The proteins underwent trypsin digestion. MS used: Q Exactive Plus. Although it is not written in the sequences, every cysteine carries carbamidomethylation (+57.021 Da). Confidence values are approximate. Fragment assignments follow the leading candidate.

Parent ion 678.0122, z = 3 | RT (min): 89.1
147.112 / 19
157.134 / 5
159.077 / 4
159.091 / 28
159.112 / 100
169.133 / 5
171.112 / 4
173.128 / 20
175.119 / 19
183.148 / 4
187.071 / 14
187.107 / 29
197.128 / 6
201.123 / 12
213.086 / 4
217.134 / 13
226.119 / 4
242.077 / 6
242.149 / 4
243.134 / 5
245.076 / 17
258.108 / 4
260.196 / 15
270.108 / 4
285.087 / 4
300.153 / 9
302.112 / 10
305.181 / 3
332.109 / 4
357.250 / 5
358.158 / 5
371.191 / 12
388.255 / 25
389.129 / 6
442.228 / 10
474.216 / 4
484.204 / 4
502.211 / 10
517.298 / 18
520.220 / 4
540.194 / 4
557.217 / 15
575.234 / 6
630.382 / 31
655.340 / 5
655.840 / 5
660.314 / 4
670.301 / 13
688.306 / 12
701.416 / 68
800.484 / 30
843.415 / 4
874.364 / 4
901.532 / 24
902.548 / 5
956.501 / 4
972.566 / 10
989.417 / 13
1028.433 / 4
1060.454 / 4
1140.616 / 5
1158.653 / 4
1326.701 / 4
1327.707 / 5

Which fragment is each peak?
147.112,y1
260.196,y2
388.255,y4
517.298,y5
630.382,y6
701.416,y7
800.484,y8
901.532,y9
972.566,y10
187.107,b2
575.234,b6
688.306,b7
989.417,b9
1060.454,b10
1140.616,y12-H2O
1326.701,y13-H2O
226.119,b3-H2O
557.217,b6-H2O
670.301,b7-H2O
159.112,a2
660.314,a7
159.077,internal DA-CO
171.112,internal VA
173.128,internal TV-CO
187.071,internal DA
201.123,internal TV
242.149,internal GAL
243.134,internal EI
245.076,internal DE
258.108,internal DAA
300.153,internal LEG
302.112,internal WD
332.109,internal SDE
358.158,internal DEI
371.191,internal ALEG
389.129,internal GSDE
159.091,W immonium
1327.707,y13-H2O 13C

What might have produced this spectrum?
SVGSDEIWDAATVALEGALK (prob. 99%)

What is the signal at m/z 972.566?
The identity of the m/z 972.566 peak is y10: the last 10 residues (ATVALEGALK), charge 1+.

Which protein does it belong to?
threonine--tRNA ligase (PHATR_33493, B5Y5F7), residues 457 to 476.

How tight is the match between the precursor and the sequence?
The mass error is -0.6 ppm, as the calculated m/z is 678.0126.

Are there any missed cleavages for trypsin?
Count: 0.